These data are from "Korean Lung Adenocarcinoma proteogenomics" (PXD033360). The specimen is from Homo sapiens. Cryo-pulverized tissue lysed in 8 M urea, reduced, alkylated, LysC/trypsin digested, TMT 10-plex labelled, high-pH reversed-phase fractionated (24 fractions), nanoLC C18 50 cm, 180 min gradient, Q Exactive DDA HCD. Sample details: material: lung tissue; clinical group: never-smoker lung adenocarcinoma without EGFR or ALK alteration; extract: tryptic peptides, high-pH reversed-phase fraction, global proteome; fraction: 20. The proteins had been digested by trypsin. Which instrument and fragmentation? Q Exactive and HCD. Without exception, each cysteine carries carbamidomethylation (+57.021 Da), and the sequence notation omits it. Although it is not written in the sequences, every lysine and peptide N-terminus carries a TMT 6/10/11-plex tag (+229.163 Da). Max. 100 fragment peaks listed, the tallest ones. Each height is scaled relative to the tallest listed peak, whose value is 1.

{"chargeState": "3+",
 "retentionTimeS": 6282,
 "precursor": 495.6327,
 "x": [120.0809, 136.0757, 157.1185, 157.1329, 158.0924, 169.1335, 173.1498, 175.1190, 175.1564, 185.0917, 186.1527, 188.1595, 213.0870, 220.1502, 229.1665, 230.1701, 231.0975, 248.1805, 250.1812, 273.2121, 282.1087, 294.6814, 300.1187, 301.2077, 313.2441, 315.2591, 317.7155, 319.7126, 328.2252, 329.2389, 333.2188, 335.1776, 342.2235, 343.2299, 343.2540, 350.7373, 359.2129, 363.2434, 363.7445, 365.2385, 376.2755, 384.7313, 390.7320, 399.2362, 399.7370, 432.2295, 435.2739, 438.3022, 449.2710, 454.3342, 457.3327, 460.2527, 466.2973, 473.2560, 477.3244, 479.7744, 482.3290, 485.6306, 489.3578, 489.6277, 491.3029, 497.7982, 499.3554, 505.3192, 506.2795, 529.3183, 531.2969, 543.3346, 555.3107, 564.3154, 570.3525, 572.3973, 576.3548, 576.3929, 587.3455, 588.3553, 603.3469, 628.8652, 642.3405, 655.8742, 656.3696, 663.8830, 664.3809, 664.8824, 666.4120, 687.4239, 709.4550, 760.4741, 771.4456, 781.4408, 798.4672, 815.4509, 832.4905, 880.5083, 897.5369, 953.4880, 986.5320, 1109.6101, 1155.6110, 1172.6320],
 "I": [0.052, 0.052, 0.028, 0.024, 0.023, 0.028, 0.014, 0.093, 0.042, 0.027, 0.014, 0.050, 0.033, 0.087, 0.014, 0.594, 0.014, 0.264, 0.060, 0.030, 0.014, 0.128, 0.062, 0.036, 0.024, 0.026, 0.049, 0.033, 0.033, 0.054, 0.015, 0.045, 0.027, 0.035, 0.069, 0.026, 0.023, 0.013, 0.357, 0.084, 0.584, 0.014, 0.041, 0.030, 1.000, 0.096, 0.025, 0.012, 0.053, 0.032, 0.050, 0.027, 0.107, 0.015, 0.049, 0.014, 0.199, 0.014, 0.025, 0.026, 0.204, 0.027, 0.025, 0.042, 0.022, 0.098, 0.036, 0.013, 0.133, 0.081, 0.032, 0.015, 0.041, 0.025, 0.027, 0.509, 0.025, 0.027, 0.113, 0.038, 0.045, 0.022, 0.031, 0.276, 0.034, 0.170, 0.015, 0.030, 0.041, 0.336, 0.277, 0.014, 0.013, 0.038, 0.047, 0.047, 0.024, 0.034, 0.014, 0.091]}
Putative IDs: {"LRPSDVPDK": "secure"}
Calculated mass: 1483.8764 Da
Intensity explained: 58%
Backbone bonds with an ion: 7 of 8
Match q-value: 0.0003
Protein: Ectonucleotide pyrophosphatase/phosphodiesterase family member 1 (ENPP1, P22413)
Position in protein: 457-465
Stretches of unproven order: P3-S4
Labelled peaks:
376.28	y1
491.30	y2
588.36	y3
294.68	y3++
687.42	y4
986.53	y7
343.25	b1
499.36	b2
250.18	b2++
342.22	b4++
798.47	b5
399.74	b5++
897.54	b6
449.27	b6++
497.80	b7++
1109.61	b8
555.31	b8++
482.33	b2-NH3
666.41	b4-NH3
333.22	b4-H2O++
781.44	b5-NH3
390.73	b5-H2O++
880.51	b6-NH3
315.26	a1
489.63	prec-H2O+++
185.09	internal-PS
213.09	internal-PD
282.11	internal-PSD-H2O
300.12	internal-PSD
230.17	cleaved tag